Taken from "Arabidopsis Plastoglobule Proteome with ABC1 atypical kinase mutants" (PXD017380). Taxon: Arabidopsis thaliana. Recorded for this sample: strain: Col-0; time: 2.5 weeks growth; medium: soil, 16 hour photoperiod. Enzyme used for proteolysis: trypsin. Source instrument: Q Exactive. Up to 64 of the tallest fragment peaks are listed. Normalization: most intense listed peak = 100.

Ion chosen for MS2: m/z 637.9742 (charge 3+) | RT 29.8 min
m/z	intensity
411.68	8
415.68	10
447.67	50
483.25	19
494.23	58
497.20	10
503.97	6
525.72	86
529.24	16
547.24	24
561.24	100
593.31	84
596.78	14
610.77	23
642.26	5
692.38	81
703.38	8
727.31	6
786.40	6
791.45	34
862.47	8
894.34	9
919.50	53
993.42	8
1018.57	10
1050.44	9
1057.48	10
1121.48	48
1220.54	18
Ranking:
1. LM[+15.9949]EHDHDVGAVVVGFDR (prob. 80%)
2. LMEH[+15.9949]DHDVGAVVVGFDR (prob. 15%)
The peaks do not settle the modification site.
Annotated peaks for the leading candidate: 561.24: b10(2+), 525.72: b9(2+), 593.31: y5, 692.38: y6, 494.23: y4, 919.50: y9, 447.67: b7(2+), 1121.48: b10, 791.45: y7, 610.77: b11(2+), 1220.54: b11, 1018.57: y10, 1057.48: b10-CH4SO, 497.20: b8(2+), 1050.44: b9, 894.34: b7, 862.47: y8, 993.42: b8, 642.26: b5